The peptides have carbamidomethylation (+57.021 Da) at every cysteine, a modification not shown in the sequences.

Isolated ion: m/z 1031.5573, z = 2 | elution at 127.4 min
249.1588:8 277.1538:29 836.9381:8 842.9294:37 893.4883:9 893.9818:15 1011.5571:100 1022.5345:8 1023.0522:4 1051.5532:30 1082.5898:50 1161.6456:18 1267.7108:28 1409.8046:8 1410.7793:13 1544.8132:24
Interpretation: LYLQGGYGKAPGVVNEQLR (0.90)
Molecular formula: C93H148N26O27 | Mass error: -0.3 ppm | Matched intensity: 78% | Backbone bonds with an ion: 6 of 18 | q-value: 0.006 | From protein: Pyruvate carboxylase subunit B (pycB, Q88C37) | Position in protein: 368-386 | Order not shown by the fragments: L1-Y2, G5-Y7, G8-K9, P11-R19
Assignments: 249.1588 is a2; 277.1538 is b2; 836.9381 is y16 2+; 893.4883 is y17 2+; 893.9818 is y17 2+ 13C; 1011.5571 is y9; 1023.0522 is precursor-NH3 2+; 1051.5532 is b10; 1082.5898 is y10; 1267.7108 is y12; 1544.8132 is y15

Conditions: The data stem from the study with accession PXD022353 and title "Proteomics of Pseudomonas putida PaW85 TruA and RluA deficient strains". This sample is of Pseudomonas putida KT2440 origin. Conditions of this sample: strain: PaW85 (KT2440 isogenic); material: whole cells; genotype: wild type; medium: M9 glucose + casamino acids; time: mid-log phase. The peptides result from digestion with trypsin. Mass spectrometer: LTQ Orbitrap XL.